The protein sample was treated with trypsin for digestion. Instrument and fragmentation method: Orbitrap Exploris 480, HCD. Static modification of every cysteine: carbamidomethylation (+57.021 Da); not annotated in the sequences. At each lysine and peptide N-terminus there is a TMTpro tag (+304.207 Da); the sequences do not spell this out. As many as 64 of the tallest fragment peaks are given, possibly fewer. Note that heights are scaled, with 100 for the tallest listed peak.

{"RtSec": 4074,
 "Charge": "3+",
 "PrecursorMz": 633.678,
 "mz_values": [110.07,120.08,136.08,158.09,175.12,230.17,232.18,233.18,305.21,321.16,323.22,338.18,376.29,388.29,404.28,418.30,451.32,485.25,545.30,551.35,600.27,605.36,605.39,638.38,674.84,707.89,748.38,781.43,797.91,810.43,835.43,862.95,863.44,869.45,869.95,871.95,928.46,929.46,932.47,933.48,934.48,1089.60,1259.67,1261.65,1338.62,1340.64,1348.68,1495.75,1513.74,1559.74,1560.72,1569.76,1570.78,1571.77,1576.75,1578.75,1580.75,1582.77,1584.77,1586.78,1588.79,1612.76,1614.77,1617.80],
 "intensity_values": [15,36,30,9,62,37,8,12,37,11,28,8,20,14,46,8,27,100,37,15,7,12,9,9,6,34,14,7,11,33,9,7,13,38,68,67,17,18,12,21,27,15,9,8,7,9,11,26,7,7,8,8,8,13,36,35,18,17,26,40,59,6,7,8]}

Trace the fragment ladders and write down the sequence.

Taking the precursor at m/z 633.678 with its charge of 3+, we get a neutral mass of 1898.012 Da.

Reading the y ions from the C-terminus, with water plus a proton (19.018) as the start:
y1 175.12: +156.10 = R
y2 338.18: +163.06 = Y
y3 485.25: +147.07 = F
y4 600.27: +115.02 = D
y6 1089.60: +489.33 = a gap, perhaps G + K(+304.21)
y8 1261.65: +172.05 = a gap, perhaps D + G
y9 1348.68: +87.03 = S
y10 1495.75: +147.07 = F
From the end of the y ladder to the whole peptide (MH+): 403.27 = V with the terminal +304.21

Start at 1.007 (a proton) and follow the b series from the N-terminus:
b1 404.28: +403.27 = V with the terminal +304.21
b2 551.35: +147.07 = F
b3 638.38: +87.03 = S
b5 810.43: +172.05 = a gap, perhaps D + G

These singly charged ions give only part of the sequence: VFS[172.05 Da][489.33 Da]DFYR.

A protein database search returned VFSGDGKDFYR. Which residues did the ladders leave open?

The gap of 172.05 is GD, calculated 172.048.
The gap of 489.33 is GK[TMTpro], calculated 489.324.
Calculated mass 1898.018 Da; observed 1898.012 Da.

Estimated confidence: 0.99
Peaks accounted for: 120.08 = immonium F; 136.08 = immonium Y; 158.09 = y1-NH3; 175.12 = y1; 305.21 = intact tag; 321.16 = y2-NH3; 338.18 = y2; 376.29 = a1; 404.28 = b1; 485.25 = y3; 545.30 = y6++; 551.35 = b2; 600.27 = y4; 605.36 = internal DGK; 638.38 = b3; 674.84 = y9++; 707.89 = b8++; 748.38 = y10++; 781.43 = b9++; 810.43 = b5; 1089.60 = y6; 1261.65 = y8; 1348.68 = y9; 1495.75 = y10